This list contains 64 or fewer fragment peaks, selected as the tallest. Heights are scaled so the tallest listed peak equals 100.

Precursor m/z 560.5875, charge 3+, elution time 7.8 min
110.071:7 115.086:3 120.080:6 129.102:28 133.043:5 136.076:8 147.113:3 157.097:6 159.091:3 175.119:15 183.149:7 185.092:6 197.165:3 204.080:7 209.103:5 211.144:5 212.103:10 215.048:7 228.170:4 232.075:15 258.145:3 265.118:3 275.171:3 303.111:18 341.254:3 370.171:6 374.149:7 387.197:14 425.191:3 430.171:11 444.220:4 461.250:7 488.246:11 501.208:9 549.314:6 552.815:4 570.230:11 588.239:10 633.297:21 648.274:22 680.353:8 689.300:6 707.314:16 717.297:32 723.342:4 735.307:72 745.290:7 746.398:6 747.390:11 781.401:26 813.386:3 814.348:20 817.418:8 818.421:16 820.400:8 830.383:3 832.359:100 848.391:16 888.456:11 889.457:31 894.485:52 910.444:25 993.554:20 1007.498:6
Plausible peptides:
1. YEHASFIPSC(+57.02)TPDR: high
Matched intensity: 52%
Bonds covered: 9 of 13
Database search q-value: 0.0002
Measured neutral mass: 1678.741 Da
Peak assignments: imm. H at 110.07, imm. F at 120.08, imm. C(cam) at 133.04, imm. Y at 136.08, int(PS-CO) at 157.10, y1 at 175.12, int(IP-CO) at 183.15, int(PS) at 185.09, int(HA) at 209.10, int(IP) at 211.14, a2 at 265.12, y3-NH3 at 370.17, y3 at 387.20, b3 at 430.17, y4 at 488.25, b4 at 501.21, b5-H2O at 570.23, b5 at 588.24, y5 at 648.27, a6 at 707.31, b6-H2O at 717.30, b6 at 735.31, y7-H2O at 814.35, a7 at 820.40, b7-H2O at 830.38, y7 at 832.36, b7 at 848.39
Apparently also in the isolation window: KVITMFVQR/2 at m/z 561.33, with b2 at 228.17, b3 at 341.25, y4 at 549.31, y5 at 680.35, y6 at 781.40, y7 at 894.49, y8 at 993.55

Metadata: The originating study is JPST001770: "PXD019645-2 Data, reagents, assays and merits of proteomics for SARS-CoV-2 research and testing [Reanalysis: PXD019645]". Protein cleavage by trypsin. The instrument was Orbitrap Fusion Lumos.